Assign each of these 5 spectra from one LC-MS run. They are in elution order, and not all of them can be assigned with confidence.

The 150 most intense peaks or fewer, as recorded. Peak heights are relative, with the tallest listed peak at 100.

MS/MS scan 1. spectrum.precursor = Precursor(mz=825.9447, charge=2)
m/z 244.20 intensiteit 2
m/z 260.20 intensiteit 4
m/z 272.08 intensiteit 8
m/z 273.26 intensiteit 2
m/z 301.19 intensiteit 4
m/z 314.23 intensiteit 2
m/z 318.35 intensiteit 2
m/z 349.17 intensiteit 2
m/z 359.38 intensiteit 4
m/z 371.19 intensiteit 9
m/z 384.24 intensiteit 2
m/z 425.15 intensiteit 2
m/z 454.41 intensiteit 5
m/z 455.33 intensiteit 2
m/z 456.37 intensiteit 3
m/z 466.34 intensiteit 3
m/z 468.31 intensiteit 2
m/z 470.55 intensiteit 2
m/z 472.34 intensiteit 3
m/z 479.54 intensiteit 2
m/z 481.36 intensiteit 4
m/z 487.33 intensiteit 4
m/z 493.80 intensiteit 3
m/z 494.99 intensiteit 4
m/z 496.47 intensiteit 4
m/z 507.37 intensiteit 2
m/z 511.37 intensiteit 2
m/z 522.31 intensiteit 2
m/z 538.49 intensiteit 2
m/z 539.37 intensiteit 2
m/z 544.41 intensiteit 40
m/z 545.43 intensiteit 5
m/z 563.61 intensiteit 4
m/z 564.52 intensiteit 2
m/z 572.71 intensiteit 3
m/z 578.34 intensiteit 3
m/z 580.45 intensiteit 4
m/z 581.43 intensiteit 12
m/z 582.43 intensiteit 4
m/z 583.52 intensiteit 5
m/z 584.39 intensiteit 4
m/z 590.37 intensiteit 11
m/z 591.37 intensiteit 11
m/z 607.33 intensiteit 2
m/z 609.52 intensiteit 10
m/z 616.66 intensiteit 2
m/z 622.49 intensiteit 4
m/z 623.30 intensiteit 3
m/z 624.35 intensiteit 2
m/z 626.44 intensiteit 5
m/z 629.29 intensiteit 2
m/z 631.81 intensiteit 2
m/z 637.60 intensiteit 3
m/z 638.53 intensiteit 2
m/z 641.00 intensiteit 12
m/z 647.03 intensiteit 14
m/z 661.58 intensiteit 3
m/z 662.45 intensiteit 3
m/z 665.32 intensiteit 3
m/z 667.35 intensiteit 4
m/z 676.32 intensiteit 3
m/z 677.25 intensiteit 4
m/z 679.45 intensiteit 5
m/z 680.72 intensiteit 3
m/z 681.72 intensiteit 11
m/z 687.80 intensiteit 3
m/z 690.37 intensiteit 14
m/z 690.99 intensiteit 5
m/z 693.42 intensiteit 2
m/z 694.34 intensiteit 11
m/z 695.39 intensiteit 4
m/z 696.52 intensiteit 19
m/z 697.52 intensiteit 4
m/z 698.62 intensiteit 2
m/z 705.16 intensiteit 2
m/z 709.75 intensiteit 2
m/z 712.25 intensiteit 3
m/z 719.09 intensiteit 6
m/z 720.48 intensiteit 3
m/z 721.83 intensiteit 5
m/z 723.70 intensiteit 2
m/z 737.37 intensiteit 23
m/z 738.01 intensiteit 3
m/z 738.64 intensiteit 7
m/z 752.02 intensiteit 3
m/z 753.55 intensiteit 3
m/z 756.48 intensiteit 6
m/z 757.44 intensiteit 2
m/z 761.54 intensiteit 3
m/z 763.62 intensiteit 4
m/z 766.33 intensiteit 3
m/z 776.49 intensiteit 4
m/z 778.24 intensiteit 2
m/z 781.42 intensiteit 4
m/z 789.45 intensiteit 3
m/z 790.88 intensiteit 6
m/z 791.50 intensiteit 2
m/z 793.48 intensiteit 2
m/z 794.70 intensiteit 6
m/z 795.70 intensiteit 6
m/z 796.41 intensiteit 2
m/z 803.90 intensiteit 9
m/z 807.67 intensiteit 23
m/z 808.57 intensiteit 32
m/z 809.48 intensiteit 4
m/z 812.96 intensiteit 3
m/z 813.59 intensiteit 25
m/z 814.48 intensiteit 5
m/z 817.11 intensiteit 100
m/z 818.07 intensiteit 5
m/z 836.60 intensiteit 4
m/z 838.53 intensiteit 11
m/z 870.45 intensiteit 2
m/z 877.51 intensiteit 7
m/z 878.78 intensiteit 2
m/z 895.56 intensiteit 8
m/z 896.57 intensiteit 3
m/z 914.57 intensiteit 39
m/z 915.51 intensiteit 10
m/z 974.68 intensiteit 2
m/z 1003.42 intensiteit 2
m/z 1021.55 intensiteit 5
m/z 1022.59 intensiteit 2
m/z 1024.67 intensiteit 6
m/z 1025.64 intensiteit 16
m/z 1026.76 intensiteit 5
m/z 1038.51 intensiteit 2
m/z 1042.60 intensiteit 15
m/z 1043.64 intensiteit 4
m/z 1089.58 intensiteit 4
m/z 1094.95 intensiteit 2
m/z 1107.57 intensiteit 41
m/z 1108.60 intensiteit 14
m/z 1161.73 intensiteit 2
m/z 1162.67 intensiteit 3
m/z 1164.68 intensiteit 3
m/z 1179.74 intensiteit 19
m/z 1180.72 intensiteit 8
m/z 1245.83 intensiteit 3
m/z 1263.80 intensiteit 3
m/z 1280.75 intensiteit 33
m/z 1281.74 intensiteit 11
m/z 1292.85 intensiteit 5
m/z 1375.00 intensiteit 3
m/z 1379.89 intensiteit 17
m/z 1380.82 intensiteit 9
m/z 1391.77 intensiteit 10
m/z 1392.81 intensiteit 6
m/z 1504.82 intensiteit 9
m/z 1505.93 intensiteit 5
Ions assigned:
ion	m/z
y2 +IK	260.20
y3 +V	359.38
y4 +Q	487.33
y5 +G	544.41
y7 +PD	756.48
y8 +G	813.59
y9 +T	914.57
y10 +Q	1042.60
y11 +H	1179.74
y11^2	590.37
y12 +T	1280.75
y12^2	641.00
y13 +V	1379.89
y13^2	690.37
b3 +(+57.02)-TLV	371.19
b4 +T	472.34
b5 +H	609.52
b6 +Q	737.37
b7 +T	838.53
b8 +G	895.56
b10 +PD	1107.57
b11 +G	1164.68
b12 +Q	1292.85
b12^2	647.03
b13 +V	1391.77
b13^2	696.52
b14 +I	1504.82
y10-H2O	1024.67
y10-NH3	1025.64
y11-H2O	1161.73
y11-NH3	1162.67
b4-H2O	454.41
b5-H2O	591.37
b6-NH3	720.48
b8-H2O	877.51
b10-H2O	1089.58
a2	244.20
a5	581.43
precursor-H2O^2	817.11
y5+i	545.43
y7+i	757.44
y8+i	814.48
y9+i	915.51
y10-NH3+i	1026.76
y10+i	1043.64
b10+i	1108.60
y11+i	1180.72
y12+i	1281.74
y13+i	1380.82
b13+i	1392.81
b14+i	1505.93
Match: (+57.02)-TLVTHQTGPDGQVIK
Est. probability: 0.65

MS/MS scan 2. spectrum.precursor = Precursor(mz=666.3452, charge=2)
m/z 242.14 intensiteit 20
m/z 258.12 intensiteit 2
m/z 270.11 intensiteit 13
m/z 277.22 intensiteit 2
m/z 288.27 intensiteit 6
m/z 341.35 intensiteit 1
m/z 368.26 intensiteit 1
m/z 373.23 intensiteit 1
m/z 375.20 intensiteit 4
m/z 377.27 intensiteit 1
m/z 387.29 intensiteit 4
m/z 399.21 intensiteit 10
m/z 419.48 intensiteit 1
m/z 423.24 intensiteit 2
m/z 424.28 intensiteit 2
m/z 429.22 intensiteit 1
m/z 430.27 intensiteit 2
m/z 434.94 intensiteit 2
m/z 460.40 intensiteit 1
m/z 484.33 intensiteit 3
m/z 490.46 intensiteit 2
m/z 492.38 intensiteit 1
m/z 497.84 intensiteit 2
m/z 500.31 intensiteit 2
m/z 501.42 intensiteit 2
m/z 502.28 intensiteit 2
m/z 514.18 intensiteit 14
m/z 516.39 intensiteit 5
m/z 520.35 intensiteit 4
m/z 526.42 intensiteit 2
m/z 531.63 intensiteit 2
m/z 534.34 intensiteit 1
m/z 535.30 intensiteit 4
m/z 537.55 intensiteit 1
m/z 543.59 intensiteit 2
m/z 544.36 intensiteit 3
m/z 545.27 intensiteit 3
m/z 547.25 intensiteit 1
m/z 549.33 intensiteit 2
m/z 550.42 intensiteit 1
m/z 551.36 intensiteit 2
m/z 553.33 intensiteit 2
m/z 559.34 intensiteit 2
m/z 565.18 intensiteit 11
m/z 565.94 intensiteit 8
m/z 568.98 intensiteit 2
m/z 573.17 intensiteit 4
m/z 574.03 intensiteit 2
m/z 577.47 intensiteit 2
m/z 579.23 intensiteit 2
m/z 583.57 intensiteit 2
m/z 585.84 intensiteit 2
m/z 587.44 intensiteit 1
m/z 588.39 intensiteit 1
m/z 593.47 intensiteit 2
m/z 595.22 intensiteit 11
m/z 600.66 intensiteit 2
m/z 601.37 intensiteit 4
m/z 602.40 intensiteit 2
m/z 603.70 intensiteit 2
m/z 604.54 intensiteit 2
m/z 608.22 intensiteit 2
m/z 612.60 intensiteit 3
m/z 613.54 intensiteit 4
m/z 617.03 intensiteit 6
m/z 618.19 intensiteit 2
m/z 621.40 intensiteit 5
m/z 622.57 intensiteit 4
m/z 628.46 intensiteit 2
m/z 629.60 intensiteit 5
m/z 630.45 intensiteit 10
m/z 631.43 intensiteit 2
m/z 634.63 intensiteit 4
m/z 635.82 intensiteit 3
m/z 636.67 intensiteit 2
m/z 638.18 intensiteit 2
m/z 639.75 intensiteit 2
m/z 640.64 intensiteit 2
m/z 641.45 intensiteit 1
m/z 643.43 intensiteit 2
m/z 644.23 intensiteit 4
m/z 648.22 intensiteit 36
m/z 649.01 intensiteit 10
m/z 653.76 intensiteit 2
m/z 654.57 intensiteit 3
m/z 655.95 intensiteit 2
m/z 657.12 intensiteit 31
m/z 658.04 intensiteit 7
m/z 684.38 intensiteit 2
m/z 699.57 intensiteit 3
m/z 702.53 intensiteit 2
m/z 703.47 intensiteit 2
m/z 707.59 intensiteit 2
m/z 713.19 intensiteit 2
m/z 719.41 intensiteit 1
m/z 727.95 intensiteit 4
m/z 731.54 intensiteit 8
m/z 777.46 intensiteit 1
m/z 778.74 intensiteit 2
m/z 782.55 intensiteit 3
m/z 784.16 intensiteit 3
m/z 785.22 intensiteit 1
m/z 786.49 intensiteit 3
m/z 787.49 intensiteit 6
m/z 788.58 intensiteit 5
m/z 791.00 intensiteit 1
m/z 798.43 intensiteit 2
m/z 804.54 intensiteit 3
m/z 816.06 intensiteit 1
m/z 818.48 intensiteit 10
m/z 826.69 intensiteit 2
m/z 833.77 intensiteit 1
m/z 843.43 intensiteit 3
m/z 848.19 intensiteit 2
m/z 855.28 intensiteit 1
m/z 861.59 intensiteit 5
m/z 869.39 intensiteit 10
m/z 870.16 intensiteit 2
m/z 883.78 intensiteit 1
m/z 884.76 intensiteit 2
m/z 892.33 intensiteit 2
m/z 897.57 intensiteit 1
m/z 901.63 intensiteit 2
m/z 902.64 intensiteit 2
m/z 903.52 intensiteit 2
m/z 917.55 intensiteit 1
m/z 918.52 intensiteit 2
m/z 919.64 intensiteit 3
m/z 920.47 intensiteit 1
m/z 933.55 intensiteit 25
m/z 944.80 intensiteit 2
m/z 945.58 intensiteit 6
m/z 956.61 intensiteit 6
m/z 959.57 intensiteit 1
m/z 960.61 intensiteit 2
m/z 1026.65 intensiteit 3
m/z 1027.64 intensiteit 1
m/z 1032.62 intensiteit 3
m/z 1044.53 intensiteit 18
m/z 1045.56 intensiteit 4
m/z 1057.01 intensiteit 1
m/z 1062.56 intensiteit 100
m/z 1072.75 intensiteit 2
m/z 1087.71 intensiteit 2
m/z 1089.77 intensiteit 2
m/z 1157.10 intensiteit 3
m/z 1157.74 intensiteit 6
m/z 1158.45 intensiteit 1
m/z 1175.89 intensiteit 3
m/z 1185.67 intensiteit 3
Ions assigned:
ion	m/z
y2 +IR	288.27
y3 +V	387.29
y4 +E	516.39
y5 +N	630.45
y6 +T	731.54
y7 +S	818.48
y8 +D	933.55
y9 +E	1062.56
b2 +(+57.02)-VI	270.11
b3 +E	399.21
b4 +D	514.18
b5 +S	601.37
b8 +TNE	945.58
b9 +V	1044.53
b6-H2O	684.38
b7-H2O	798.43
b9-H2O	1026.65
a2	242.14
precursor-H2O^2	657.12
b5+i	602.40
y5+i	631.43
b9-H2O+i	1027.64
Match: (+57.02)-VIEDSTNEVIR
Est. probability: 0.70

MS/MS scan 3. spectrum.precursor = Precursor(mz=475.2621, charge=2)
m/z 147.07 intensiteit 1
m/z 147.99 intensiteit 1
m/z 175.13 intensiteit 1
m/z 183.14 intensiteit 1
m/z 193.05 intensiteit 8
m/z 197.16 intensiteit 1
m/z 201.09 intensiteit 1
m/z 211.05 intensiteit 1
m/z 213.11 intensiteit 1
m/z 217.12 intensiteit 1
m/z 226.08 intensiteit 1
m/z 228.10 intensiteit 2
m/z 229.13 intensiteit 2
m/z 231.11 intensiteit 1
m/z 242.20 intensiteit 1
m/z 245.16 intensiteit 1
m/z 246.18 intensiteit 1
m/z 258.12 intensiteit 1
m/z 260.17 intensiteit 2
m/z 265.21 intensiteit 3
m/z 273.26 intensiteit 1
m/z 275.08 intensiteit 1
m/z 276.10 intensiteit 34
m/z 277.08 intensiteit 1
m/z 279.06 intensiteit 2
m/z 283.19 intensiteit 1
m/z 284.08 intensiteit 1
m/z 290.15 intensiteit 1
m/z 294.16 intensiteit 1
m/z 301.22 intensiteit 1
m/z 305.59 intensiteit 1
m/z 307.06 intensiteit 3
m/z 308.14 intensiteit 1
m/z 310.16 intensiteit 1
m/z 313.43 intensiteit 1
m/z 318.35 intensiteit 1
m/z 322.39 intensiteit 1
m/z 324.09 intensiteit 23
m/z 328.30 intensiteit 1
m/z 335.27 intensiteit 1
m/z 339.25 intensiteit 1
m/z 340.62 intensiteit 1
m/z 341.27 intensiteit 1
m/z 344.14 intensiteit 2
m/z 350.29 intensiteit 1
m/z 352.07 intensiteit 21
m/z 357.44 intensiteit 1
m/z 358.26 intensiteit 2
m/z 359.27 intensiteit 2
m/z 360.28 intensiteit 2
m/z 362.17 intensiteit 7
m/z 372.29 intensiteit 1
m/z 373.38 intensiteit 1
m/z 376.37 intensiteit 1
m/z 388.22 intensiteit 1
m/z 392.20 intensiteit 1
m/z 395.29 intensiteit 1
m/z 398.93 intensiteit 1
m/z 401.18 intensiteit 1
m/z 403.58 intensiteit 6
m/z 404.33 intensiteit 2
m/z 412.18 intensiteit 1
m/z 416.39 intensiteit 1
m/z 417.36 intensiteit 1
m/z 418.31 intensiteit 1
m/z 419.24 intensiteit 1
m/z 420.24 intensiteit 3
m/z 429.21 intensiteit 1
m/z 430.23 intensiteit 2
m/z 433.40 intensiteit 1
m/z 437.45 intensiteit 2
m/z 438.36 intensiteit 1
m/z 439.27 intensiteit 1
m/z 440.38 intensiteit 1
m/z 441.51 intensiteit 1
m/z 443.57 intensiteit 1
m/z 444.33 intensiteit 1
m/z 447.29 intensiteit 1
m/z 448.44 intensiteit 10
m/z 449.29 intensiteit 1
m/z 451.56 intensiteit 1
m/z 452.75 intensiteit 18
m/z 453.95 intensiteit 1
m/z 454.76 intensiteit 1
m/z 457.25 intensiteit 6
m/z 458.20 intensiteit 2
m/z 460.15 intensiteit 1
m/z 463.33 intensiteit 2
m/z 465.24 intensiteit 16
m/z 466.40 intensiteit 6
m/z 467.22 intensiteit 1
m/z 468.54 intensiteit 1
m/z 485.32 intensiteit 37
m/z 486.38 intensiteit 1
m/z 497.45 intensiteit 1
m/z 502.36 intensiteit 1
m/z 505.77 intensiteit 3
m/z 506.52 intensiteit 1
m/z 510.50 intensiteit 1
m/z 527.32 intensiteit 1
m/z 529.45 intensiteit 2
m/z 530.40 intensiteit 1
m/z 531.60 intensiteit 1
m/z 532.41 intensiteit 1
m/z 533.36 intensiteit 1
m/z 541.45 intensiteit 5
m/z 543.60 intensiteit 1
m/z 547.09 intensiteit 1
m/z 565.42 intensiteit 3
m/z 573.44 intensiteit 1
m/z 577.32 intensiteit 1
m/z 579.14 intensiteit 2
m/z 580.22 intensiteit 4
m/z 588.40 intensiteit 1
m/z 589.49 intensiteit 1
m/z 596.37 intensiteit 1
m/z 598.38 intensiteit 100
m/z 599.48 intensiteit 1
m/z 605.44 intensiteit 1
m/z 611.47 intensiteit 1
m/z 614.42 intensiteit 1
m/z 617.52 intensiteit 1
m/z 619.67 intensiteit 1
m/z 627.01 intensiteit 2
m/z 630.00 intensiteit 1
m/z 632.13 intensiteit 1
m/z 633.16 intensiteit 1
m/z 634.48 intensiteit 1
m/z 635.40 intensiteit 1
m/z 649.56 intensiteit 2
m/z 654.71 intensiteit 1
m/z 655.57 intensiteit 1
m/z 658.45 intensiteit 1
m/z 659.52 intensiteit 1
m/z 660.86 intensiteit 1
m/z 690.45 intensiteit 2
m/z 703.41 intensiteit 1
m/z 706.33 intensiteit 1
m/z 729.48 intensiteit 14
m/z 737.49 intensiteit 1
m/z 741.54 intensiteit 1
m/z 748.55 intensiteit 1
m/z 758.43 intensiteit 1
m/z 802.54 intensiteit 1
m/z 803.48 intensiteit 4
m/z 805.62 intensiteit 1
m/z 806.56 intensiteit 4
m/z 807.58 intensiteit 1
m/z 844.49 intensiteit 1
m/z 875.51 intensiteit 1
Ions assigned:
ion	m/z
y4	485.32
y5 +L	598.38
y6 +M	729.48
b2 +(+57.02)-YM	352.07
b3 +L	465.24
b6 +PQL	803.48
a1	193.05
a2	324.09
y4+i	486.38
y5+i	599.48
Match: (+57.02)-YMLPQLK
Est. probability: 0.75

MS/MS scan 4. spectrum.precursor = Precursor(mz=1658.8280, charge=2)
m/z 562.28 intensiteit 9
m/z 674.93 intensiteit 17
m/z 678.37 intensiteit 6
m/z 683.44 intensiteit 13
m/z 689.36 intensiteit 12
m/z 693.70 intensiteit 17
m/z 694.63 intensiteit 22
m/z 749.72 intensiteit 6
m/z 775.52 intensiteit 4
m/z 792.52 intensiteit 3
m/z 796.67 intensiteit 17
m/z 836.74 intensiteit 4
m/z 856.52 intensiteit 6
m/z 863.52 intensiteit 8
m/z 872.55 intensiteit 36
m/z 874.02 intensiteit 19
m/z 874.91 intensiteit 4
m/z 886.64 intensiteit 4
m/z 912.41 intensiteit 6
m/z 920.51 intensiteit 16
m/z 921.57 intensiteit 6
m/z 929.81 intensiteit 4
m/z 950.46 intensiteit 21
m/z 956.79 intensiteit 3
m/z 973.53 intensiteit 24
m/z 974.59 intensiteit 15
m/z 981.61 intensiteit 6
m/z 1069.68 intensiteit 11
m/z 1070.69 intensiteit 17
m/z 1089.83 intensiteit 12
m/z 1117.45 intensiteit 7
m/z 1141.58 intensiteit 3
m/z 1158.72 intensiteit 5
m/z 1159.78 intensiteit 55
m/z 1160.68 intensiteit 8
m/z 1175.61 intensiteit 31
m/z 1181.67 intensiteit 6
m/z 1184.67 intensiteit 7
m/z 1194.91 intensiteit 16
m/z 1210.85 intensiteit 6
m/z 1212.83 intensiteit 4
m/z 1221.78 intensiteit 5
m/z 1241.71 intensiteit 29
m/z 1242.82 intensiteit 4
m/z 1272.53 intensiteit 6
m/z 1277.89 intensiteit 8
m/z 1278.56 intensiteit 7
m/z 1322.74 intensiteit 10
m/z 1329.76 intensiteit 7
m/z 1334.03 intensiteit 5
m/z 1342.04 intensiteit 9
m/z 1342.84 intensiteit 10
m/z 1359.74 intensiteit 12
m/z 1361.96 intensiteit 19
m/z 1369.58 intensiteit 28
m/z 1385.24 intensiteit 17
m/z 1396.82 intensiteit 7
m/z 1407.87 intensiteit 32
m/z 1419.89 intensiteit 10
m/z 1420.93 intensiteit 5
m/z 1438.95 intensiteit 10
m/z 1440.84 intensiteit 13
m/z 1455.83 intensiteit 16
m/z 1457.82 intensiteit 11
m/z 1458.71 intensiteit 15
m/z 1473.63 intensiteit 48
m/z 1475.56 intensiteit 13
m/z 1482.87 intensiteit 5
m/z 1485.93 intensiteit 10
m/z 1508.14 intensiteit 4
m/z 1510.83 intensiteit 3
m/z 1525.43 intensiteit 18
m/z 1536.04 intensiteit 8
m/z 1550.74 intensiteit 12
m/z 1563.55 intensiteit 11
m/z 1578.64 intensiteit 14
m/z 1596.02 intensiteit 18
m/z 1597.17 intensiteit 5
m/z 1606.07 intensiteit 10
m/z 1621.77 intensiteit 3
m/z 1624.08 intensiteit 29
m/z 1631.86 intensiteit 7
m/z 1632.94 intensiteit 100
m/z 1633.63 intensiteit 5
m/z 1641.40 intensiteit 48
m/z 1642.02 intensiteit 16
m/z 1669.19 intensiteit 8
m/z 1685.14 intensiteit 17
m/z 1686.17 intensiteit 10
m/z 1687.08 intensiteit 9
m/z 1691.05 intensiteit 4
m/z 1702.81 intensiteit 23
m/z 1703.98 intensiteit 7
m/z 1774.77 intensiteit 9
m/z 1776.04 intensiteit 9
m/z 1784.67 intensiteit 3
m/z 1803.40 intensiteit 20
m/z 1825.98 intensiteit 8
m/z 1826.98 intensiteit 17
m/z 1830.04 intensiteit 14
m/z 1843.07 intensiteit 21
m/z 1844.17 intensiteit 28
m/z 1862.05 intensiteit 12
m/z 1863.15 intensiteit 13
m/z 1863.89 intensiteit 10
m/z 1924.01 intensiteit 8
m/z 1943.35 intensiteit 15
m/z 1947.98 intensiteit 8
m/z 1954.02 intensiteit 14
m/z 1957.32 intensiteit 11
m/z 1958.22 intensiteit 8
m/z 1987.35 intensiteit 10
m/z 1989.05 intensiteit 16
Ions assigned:
ion	m/z
y7	775.52
y8 +P	872.55
y9 +T	973.53
y11 +AN	1158.72
y12 +N	1272.53
y13 +S	1359.74
y14 +N	1473.63
y16 +GT	1631.86
y17 +A	1702.81
y20 +SSA	1947.98
b14	1455.83
y11-NH3	1141.58
b8-NH3	863.52
b9-NH3	950.46
b19-NH3	1825.98
y9+i	974.59
y17+i	1703.98
Match: QQVLQLLGSNETGSSAAGTNSNANTPTLDSLAR as its M+1 isotope
Est. probability: 0.85
PTMs: none
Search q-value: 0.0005
Stretches of unproven order: Q1-G13, S15-A16, G18-T19, A23-N24, T27-R33

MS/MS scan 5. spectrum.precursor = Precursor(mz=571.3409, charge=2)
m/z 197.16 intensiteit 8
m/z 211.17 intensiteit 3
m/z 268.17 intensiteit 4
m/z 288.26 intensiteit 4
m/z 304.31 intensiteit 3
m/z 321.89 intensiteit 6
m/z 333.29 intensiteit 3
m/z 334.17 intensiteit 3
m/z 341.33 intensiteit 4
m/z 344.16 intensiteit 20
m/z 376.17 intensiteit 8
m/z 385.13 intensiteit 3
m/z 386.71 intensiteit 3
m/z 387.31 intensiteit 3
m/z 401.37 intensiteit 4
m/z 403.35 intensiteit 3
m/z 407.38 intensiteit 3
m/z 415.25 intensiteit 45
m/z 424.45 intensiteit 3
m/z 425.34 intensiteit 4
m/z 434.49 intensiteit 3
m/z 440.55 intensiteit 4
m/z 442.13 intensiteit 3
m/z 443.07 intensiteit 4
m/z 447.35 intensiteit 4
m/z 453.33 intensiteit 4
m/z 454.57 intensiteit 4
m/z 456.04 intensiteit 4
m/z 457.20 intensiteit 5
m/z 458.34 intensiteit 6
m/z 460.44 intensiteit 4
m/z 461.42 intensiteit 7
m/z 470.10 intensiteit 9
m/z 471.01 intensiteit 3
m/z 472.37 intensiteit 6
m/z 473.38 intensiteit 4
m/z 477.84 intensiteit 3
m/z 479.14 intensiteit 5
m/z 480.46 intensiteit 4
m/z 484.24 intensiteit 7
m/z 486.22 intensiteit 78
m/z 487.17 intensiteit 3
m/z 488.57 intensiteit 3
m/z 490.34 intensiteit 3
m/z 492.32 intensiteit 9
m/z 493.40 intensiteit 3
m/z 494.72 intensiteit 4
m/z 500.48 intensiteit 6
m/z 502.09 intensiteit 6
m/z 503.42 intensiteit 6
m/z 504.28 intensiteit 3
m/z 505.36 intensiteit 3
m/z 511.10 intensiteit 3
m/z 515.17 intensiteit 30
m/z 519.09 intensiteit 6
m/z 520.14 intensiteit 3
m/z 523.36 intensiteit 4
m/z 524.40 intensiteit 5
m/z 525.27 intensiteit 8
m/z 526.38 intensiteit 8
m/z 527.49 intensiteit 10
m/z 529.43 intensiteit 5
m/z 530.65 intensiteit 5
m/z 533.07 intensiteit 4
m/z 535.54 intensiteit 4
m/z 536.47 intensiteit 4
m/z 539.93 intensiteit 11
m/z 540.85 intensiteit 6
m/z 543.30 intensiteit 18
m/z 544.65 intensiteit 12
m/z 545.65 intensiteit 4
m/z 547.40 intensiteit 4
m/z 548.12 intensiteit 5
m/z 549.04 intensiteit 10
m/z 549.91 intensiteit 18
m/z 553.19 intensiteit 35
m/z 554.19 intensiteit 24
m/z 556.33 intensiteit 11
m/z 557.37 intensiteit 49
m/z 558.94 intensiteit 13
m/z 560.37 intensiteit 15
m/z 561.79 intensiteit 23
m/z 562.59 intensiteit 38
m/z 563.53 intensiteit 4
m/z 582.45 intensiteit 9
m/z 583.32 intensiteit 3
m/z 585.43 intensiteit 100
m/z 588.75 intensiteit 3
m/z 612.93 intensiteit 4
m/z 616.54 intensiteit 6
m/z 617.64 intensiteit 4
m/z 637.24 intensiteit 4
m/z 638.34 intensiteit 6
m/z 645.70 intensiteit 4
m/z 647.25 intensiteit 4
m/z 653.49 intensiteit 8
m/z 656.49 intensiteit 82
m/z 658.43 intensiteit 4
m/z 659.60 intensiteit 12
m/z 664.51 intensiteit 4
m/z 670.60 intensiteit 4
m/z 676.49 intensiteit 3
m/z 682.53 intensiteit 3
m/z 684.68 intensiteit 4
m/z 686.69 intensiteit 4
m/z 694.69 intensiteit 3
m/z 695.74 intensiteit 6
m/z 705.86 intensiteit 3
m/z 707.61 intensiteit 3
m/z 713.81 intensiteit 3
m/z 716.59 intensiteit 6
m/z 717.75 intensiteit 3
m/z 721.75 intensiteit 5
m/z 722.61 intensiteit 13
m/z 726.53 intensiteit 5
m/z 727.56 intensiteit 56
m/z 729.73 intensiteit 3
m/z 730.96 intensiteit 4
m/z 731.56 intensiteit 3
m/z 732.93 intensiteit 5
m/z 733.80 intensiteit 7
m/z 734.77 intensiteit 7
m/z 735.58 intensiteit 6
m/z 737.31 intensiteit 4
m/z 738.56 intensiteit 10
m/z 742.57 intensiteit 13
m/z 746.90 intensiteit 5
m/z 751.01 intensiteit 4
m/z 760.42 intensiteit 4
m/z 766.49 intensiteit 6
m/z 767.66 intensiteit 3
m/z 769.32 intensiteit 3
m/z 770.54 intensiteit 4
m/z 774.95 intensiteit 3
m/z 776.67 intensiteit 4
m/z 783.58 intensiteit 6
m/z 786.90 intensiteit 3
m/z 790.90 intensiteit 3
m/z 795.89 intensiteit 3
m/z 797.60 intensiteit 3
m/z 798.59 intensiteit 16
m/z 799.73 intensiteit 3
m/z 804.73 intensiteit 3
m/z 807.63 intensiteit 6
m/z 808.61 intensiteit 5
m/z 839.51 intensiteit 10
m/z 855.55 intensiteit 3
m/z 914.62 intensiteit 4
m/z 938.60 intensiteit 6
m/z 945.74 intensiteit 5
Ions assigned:
ion	m/z
y2 +LR	288.26
y3 +L	401.37
y5 +PS	585.43
y6 +A	656.49
y7 +A	727.56
y8 +A	798.59
b2 +(+26.02)-LG	197.16
b3 +F	344.16
b4 +A	415.25
b5 +A	486.22
b6 +A	557.37
a4	387.31
precursor-H2O^2	562.59
b5+i	487.17
y8+i	799.73
Match: (+26.02)-LGFAAAPSLLR
Est. probability: 0.90
PTMs: an acetaldehyde adduct on the N-terminus
Precursor error: +1.5 ppm
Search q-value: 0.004
Stretches of unproven order: L1-G2, P7-S8, L10-R11

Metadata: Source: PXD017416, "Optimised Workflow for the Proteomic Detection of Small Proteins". Sample species: Bacillus subtilis subsp. subtilis str. 168. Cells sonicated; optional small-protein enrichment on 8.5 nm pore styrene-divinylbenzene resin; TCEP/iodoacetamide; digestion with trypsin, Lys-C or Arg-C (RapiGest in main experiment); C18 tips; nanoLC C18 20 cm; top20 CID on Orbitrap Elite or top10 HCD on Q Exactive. Experimental condition: strain: 168 trp+; material: cells; extract: trypsin digest; method: LTQ Orbitrap Elite, CID. enzyme=trypsin. Precursor fragmentation: CID. Fragment tolerance: 0.5 m/z.